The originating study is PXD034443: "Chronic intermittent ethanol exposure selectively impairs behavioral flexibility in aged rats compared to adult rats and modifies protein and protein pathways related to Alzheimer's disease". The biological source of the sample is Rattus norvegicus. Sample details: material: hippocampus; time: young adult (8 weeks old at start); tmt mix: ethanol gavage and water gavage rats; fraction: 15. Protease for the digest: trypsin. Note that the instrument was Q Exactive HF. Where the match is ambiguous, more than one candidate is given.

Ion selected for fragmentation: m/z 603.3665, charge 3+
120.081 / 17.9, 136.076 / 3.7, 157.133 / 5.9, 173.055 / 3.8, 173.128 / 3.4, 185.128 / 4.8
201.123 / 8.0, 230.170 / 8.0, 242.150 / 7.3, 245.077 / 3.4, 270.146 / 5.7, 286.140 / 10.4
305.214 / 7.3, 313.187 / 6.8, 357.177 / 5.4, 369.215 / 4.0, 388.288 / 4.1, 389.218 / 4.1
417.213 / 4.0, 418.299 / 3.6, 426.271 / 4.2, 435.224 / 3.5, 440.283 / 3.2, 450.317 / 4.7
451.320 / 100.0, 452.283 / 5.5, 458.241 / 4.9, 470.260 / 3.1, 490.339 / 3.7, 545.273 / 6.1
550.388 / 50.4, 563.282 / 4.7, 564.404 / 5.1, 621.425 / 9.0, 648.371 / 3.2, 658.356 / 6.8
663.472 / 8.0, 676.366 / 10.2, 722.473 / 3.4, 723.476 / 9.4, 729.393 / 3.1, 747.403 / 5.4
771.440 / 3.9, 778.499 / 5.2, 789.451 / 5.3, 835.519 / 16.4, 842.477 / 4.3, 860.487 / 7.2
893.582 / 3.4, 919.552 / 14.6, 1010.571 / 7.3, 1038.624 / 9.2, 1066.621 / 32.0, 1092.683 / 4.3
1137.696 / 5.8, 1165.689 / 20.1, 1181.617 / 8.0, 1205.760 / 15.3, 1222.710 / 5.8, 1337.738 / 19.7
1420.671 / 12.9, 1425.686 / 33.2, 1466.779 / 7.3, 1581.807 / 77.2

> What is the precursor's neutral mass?
Evaluating 3 × (m/z − 1.00728) gives 1807.078 Da.

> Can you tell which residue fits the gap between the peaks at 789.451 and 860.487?
Observed 71.036, residue mass 71.037, matched to alanine (A).

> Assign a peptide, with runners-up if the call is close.
LSSFIGAIAIGDLVK[+304.2071]
ID confidence: 99%

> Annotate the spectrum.
ion	m/z
y1	451.320
y2	550.388
y3	663.472
y4	778.499
y5	835.519
b2	201.123
b4	435.224
b7	676.366
b8	789.451
b9	860.487
b3-H2O	270.146
b4-H2O	417.213
b7-H2O	658.356
b8-H2O	771.440
b9-H2O	842.477
a2	173.128
a7	648.371
internal IGA	242.150
internal IGD	286.140
internal GAIA	313.187
internal AIGD	357.177
internal FIGA	389.218
imm. F	120.081
tag ion	305.214